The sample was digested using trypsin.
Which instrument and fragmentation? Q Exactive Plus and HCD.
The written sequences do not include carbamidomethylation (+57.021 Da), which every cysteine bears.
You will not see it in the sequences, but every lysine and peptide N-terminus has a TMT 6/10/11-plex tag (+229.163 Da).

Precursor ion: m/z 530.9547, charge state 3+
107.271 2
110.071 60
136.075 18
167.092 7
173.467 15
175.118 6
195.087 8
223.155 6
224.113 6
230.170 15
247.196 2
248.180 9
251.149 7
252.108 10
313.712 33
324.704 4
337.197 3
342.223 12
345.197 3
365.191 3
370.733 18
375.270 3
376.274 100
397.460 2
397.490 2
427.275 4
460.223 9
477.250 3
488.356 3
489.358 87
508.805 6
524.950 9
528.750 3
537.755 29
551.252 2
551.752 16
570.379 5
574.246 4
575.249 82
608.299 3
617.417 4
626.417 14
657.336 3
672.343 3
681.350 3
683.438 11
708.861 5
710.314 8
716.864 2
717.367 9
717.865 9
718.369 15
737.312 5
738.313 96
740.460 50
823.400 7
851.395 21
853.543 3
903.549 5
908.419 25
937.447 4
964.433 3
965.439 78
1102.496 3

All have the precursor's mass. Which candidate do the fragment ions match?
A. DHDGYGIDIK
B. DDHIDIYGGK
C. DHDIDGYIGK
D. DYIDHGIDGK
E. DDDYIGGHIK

Chosen: E (DDDYIGGHIK).

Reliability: 0.99
Annotation:
110.071: immonium H
136.075: immonium Y
167.092: internal-GH-CO
195.087: internal-GH
223.155: internal-HI-CO
230.170: cleaved tag
251.149: internal-HI
252.108: internal-GGH
313.712: y3++
342.223: y4++
345.197: b1+
365.191: internal-IGGH
370.733: y5++
376.274: y1+
427.275: y6++
460.223: b2+
489.358: y2+
508.805: y7++
524.950: p-H2O+++
551.752: b8++
575.249: b3+
608.299: b9++
626.417: y3+
683.438: y4+
710.314: a4+
738.313: b4+
740.460: y5+
823.400: a5+
851.395: b5+
853.543: y6+
908.419: b6+
937.447: a7+
965.439: b7+
1102.496: b8+